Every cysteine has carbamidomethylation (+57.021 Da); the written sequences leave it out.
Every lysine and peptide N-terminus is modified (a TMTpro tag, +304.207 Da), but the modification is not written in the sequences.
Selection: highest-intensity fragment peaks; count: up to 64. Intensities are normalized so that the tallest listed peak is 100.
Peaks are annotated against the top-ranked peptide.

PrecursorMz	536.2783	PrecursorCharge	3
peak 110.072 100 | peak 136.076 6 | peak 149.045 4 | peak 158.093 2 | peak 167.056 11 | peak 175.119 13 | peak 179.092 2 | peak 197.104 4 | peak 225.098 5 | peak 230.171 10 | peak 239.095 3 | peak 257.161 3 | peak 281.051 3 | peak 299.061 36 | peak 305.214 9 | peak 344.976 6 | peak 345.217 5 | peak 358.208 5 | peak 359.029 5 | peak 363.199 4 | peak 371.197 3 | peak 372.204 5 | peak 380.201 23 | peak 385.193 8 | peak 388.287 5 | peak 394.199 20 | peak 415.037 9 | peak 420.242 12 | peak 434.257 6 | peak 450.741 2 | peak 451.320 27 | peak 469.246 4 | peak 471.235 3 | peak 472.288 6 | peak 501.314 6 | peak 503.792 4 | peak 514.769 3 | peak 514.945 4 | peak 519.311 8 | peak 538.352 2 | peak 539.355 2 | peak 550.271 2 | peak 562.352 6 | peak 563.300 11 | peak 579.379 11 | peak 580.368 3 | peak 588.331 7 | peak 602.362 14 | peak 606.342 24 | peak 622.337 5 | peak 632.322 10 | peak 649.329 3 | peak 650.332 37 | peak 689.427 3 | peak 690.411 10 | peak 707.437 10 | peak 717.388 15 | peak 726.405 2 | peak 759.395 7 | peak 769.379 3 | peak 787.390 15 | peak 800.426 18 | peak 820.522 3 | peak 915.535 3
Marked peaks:
H immonium	110.072
y1-NH3	158.093
y1	175.119
y2-NH3	257.161
intact tag	305.214
b4-H2O^2	363.199
b4^2	372.204
b1	420.242
y5	501.314
parent-CH4SO^3	514.945
b2	519.311
b3-H2O	588.331
y6	602.362
b3	606.342
y7	717.388
y8-CH4SO	800.426
Rank 1: DVSHM(+15.99)DTGAVVR 95%
Calculated monoisotopic mass: 1605.8105 Da
Mass error: +1.6 ppm
Intensity explained: 39%
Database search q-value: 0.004
Precursor neutral mass: 1605.813 Da
Specificity: one end was not made by the enzyme
Residues whose order the peaks leave open: G8-V11

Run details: Origin (species): Arabidopsis thaliana. Conditions of this sample: material: seedlings; medium: MS solid medium. Digested with trypsin. The spectra come from Q Exactive HF, and fragmentation was by HCD.